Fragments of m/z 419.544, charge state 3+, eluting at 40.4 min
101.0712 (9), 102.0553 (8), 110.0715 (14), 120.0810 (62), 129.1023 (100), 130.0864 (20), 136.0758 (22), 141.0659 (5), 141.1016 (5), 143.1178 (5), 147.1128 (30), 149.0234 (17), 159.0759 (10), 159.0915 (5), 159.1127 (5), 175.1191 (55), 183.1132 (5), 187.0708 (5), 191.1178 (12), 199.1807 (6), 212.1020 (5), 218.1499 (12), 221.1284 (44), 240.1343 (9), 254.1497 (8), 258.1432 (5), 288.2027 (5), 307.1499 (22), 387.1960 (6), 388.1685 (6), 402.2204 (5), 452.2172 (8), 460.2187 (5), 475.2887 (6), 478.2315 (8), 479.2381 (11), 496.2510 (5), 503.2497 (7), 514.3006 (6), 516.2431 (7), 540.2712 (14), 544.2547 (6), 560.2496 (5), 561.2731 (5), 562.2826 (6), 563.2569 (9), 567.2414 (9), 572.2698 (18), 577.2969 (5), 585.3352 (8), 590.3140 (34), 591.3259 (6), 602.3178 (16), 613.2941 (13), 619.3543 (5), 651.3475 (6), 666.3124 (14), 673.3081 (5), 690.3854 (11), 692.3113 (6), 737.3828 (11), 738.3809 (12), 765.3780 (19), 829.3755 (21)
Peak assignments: 129.1023 = y1-H2O | 147.1128 = y1 | 136.0758 = immonium Y | 829.3755 = y7 | 130.0864 = y1-NH3 | 765.3780 = y7-CH4SO | 572.2698 = y10^2 | 602.3178 = y6-CH4SO | 540.2712 = y10-CH4SO^2 | 666.3124 = y6 | 218.1499 = y2 | 690.3854 = b6 | 479.2381 = y8^2 | 567.2414 = y5 | 452.2172 = y4 | 102.0553 = immonium E | 478.2315 = int. GEKY | 503.2497 = y5-CH4SO | 143.1178 = a2
Best hit: IGEKYVDM[Oxidation]SAK [almost certain, 99%]
Modifications: oxidation on M8 | Molecular formula: C54H89N13O19S | Matched intensity: 41% | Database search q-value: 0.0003 | From protein: ATP synthase peripheral stalk subunit OSCP, mitochondrial (Atp5po, Q9DB20) | Location: 189-199

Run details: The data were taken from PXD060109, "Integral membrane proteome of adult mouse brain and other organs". Sample origin: Mus musculus. Experimental condition: genotype: wild type; material: heart; extract: integral membrane fraction (carbonate-extracted); time: adult. The proteins were cleaved with trypsin.